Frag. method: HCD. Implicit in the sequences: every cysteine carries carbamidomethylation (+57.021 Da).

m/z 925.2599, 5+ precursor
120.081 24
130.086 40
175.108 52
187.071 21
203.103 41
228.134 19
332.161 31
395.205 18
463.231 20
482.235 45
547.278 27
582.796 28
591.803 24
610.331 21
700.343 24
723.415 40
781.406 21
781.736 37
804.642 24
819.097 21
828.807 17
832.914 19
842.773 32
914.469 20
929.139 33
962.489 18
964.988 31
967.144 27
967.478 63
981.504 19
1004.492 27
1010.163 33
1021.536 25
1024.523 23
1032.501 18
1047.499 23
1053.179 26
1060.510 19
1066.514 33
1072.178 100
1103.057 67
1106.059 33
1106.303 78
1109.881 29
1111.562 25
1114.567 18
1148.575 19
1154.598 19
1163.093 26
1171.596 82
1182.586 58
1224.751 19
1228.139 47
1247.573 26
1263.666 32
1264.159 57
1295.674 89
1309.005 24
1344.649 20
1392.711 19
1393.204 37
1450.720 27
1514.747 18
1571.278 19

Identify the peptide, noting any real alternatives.
TTFVNHPQVSALLGEEDEEALHYLTRVEVTEFEDIKSGYR
Estimated confidence: very high

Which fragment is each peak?
1072.178 -> y27 3+; 1295.674 -> b12; 1171.596 -> y19 2+; 1103.057 -> y18 2+; 967.478 -> y8; 1182.586 -> b11; 1264.159 -> y21 2+ isotope; 175.108 -> a2; 1228.139 -> y20 2+; 482.235 -> y4; 203.103 -> b2; 723.415 -> y6; 781.736 -> y19 3+ isotope; 1393.204 -> y23 2+ isotope; 1010.163 -> y25 3+; 1263.666 -> y21 2+; 842.773 -> y21 3+; 332.161 -> b3-H2O; 964.988 -> y16 2+; 1109.881 -> y28 3+; 582.796 -> b11-H2O 2+; 967.144 -> y24 3+; 547.278 -> b10-H2O 2+; 1053.179 -> y26 3+; 1163.093 -> y19-NH3 2+; 1021.536 -> y17 2+; 1111.562 -> b10; 591.803 -> b11 2+; 700.343 -> b6; 120.081 -> Imm-F; 1024.523 -> b9; 610.331 -> y5; 187.071 -> internal GE; 819.097 -> y20 3+; 781.406 -> y19 3+; 914.469 -> y15 2+; 1344.649 -> y11; 463.231 -> b8 2+; 1060.510 -> b28 3+; 1392.711 -> y23 2+; 1154.598 -> a11; 228.134 -> internal QV; 1514.747 -> y25 2+; 395.205 -> y3; 1114.567 -> y9

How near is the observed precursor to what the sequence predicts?
Calculation gives m/z 925.2595, hence an error of +0.4 ppm.

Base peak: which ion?
m/z 1072.178 is identified as y27 3+, representing the last 27 residues (GEEDEEALHYLTRVEVTEFEDIKSGYR), charge 3+.

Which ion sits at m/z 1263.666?
The m/z 1263.666 peak is y21 2+, meaning the last 21 residues (ALHYLTRVEVTEFEDIKSGYR), charge 2+.